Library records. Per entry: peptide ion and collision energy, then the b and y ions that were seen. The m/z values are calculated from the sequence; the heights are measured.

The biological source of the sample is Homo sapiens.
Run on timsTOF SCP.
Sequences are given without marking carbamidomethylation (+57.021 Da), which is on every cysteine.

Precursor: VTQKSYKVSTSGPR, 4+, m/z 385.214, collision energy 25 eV
272.172	22	y2
329.193	32	y3
416.225	100	y4
416.238	37	y8++
418.237	46	b7++
517.273	15	y5
604.305	51	y6
605.327	14	b11++
605.333	33	y11++
703.373	38	y7
831.468	51	y8
1081.564	14	y10

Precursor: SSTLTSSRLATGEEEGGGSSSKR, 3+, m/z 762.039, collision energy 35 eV
276.119	61	b3
311.169	55	y6++
339.680	100	y7++
368.191	49	y8++
410.712	7	b8++
432.712	90	y9++
477.278	40	y4
490.251	33	b5
497.233	51	y10++
553.296	53	b11++
564.310	44	y5
577.283	34	b6
590.265	52	y12++
621.331	35	y6
640.789	60	y13++
678.353	26	y7
735.374	61	y8
854.416	49	y17++
864.417	70	y9
897.932	42	y18++
948.456	23	y19++
993.460	39	y10
1004.537	29	b10
1122.502	31	y11
1179.524	29	y12
1280.571	33	y13

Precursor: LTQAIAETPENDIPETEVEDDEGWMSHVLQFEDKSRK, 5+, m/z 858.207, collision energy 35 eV
343.198	15	b3
390.246	55	y3
414.235	52	b4
518.341	69	y4
527.319	40	b5
598.356	98	b6
633.368	100	y5
727.398	12	b7
828.446	63	b8
1104.013	70	y18++

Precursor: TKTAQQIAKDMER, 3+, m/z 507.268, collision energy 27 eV
230.150	48	b2
304.162	59	y2
329.680	50	b6++
331.198	15	b3
339.666	64	y5++
375.184	36	y6++
402.235	41	b4
431.726	37	y7++
435.202	37	y3
530.293	7	b5
543.301	18	b10++
550.229	100	y4
559.785	80	y9++
595.303	69	y10++
645.827	99	y11++
658.352	25	b6
673.343	32	b12++
678.324	46	y5
709.875	45	y12++
749.361	13	y6
771.436	6	b7
862.445	33	y7
990.504	12	y8

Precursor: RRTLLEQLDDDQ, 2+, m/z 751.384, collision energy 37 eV
262.103	100	y2
313.210	60	b2
377.130	69	y3
414.257	21	b3
492.157	10	y4
527.341	45	b4
605.241	90	y5
733.300	87	y6
769.468	30	b6
862.342	28	y7

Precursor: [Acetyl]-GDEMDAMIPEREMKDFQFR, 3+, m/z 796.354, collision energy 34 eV
215.066	34	b2
322.187	11	y2
344.109	42	b3
450.246	6	y3
475.149	46	b4
486.242	35	y7++
550.763	21	y8++
590.176	51	b5
597.314	18	y4
628.814	19	y9++
661.213	4	b6
693.335	26	y10++
712.341	20	y5
741.862	100	y11++
792.254	18	b7
798.404	42	y12++
840.436	16	y6
863.924	22	y13++
899.442	19	y14++
905.338	3	b8
956.956	15	y15++
971.477	15	y7
1022.476	21	y16++
1385.663	10	y10

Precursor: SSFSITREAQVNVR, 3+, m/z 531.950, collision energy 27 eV
322.140	100	b3
388.230	40	y3
390.206	32	b7++
486.273	36	y8++
487.299	36	y4
490.246	35	b9++
536.797	62	y9++
593.339	32	y10++
615.357	31	y5
636.855	89	y11++
686.394	26	y6
710.365	33	b13++
710.389	52	y12++
753.905	43	y13++
815.437	49	y7
979.484	20	b9

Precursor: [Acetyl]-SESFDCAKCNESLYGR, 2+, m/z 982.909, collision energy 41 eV
259.092	76	b2
346.124	59	b3
395.204	59	y3
493.193	71	b4
595.320	65	y5
608.220	100	b5
724.362	15	y6
838.405	59	y7

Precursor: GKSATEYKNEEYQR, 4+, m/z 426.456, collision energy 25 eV
303.178	46	y2
344.193	40	b4
445.241	100	b5
466.241	64	y3
490.246	54	b9++
554.767	73	b10++
565.267	56	y8++
574.283	45	b6
595.283	58	y4
724.326	41	y5
737.346	18	b7
838.369	45	y6
966.464	38	y7

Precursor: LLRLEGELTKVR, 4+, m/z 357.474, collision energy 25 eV
383.277	77	b3
402.282	66	y3
503.330	100	y4
616.414	82	y5
745.457	54	y6

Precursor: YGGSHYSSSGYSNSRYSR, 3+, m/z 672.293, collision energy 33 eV
278.114	54	b3
365.146	29	b4
425.214	72	y3
502.204	69	b5
617.244	49	b12++
632.289	57	y11++
665.268	47	b6
675.805	100	y12++
757.337	55	y13++
825.866	28	y14++

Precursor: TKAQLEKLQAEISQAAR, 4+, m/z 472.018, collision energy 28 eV
230.150	20	b2
246.156	16	y2
266.646	23	y5++
301.187	16	b3
317.193	34	y3
429.246	33	b4
445.252	29	y4
456.779	21	b8++
487.257	10	y9++
520.809	13	b9++
532.284	100	y5
542.330	7	b5
556.327	19	b10++
620.848	16	b11++
645.368	2	y6
671.372	15	b6
672.367	8	y12++
774.410	8	y7
799.467	7	b7
912.551	7	b8

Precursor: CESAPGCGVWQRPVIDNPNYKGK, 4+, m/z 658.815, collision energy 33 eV
332.229	66	y3
377.113	42	b3
448.150	53	b4
495.293	20	y4
602.224	23	b6
706.388	52	y6
764.915	42	y13++
819.276	40	b8
857.955	100	y14++

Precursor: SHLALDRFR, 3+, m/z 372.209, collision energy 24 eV
225.098	39	b2
297.161	55	y4++
322.187	52	y2
353.703	100	y5++
389.222	65	y6++
397.219	6	b7++
409.219	7	b4
445.764	64	y7++
478.288	36	y3
514.293	40	y8++
593.315	32	y4
706.399	33	y5
777.437	45	y6